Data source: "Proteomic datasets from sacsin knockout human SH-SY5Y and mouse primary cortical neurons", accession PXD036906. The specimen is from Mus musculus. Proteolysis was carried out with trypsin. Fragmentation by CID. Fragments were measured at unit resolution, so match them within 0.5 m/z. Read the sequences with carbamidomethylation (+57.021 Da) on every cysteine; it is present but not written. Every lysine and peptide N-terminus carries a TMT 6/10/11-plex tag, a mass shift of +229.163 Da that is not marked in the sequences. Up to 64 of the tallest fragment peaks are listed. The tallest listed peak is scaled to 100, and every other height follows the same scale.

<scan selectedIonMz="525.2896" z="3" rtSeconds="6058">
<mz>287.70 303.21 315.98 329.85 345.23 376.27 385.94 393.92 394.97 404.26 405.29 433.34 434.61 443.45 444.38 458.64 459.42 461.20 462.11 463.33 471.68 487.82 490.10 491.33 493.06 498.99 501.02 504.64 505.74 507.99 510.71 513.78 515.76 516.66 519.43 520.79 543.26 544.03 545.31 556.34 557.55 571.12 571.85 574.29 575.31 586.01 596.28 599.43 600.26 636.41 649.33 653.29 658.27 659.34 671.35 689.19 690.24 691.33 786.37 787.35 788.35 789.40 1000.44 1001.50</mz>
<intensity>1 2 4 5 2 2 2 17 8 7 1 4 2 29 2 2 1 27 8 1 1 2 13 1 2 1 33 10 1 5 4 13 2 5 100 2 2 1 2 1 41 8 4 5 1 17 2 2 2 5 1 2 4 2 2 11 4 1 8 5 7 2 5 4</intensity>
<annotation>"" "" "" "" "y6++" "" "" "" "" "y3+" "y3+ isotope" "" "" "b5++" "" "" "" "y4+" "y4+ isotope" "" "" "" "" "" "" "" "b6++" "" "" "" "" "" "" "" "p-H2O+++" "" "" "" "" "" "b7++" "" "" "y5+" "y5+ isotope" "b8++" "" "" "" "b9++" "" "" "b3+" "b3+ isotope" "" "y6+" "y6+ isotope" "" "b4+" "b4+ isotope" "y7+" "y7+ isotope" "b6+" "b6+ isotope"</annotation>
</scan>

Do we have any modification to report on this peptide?
No reportable modification.

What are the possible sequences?
EWLQVDLGTQR
Confidence: near certain, 99%

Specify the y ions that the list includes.
y3, y4, y5, y6 and y7.

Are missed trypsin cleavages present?
None.

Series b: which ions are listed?
b3, b4, b5, b6, b7, b8 and b9.